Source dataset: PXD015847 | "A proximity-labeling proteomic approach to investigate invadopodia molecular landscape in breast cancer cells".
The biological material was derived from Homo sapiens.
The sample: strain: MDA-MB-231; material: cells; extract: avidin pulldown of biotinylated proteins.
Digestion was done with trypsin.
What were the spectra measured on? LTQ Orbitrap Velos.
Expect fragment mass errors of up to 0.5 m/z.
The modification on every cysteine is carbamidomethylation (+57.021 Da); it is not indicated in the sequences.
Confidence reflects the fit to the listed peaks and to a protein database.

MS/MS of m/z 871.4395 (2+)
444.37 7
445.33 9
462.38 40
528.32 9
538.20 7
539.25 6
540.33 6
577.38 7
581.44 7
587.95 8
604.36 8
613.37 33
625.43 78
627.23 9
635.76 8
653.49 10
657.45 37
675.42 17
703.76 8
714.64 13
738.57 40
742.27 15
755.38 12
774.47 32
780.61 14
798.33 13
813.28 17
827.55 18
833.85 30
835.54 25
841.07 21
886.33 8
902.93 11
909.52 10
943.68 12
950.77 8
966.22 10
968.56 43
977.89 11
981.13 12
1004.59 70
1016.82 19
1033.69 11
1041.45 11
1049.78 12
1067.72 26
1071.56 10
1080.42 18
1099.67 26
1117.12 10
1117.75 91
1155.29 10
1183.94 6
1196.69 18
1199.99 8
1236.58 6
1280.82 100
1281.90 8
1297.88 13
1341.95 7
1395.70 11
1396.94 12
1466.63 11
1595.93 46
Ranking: {"(+42.01)-FGVVTEVVMIYDAEK": "90%"}
Modifications: acetylation on the N-terminus
Theoretical neutral mass: 1740.8644 Da
Explained intensity: 59%
Bonds covered: 10 of 14
Protein: DAZ-associated protein 1 (DAZAP1, Q96EP5)
Location: 136-150
Measured neutral mass: 1740.864 Da
Stretches of unproven order: F1-V3, V8-M9, A13-E14
Peak identities: {"b11": 1280.82, "b10": 1117.75, "y5": 625.43, "b9": 1004.59, "b14": 1595.93, "y8": 968.56, "y6": 738.57, "y4": 462.38, "b6-H2O": 657.45, "b7": 774.47, "b10-H2O": 1099.67, "y9": 1067.72, "y10": 1196.69, "b6": 675.42, "y11": 1297.88, "y12": 1396.94, "b12": 1395.70, "b4 or y4-NH3": 445.33, "b11+i": 1281.90, "y8-H2O": 950.77, "y4-H2O": 444.37}